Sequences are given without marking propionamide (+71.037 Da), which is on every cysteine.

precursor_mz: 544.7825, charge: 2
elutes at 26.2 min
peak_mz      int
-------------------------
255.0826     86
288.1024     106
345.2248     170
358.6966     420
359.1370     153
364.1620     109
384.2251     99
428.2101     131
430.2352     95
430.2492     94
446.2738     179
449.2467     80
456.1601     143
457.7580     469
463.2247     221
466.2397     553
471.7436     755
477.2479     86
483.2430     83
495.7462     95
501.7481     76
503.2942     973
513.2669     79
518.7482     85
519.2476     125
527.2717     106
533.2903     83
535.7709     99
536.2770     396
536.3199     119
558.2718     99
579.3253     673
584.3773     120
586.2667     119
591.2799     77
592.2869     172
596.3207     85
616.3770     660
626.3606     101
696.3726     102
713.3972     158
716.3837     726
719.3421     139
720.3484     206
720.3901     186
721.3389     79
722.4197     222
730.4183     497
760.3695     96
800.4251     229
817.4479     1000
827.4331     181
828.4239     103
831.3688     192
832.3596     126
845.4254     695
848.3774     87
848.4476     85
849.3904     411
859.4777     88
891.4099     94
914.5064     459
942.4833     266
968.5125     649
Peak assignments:
345.2248,y3
446.2738,y4
503.2942,y5
616.3770,y6
730.4183,y7
817.4479,y8
914.5064,y9
457.7580,y9²⁺
359.1370,b3
586.2667,b5
713.3972,y7-NH3
800.4251,y8-NH3
449.2467,y9-NH3²⁺
456.1601,b4-NH3
558.2718,a5
535.7709,p-H2O²⁺
Peptide matches:
  CPSNLGTGLR (prob. 0.99)
Molecular formula: C44H77N15O15S
Theoretical neutral mass: 1087.5444 Da
Error: +5.5 ppm
Share of listed intensity explained: 36%
Cleavages seen: 7 of 9

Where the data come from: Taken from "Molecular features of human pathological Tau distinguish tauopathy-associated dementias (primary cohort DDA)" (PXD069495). Organism(s): Homo sapiens. Protein digestion was performed with trypsin. The peptides were measured on timsTOF Pro.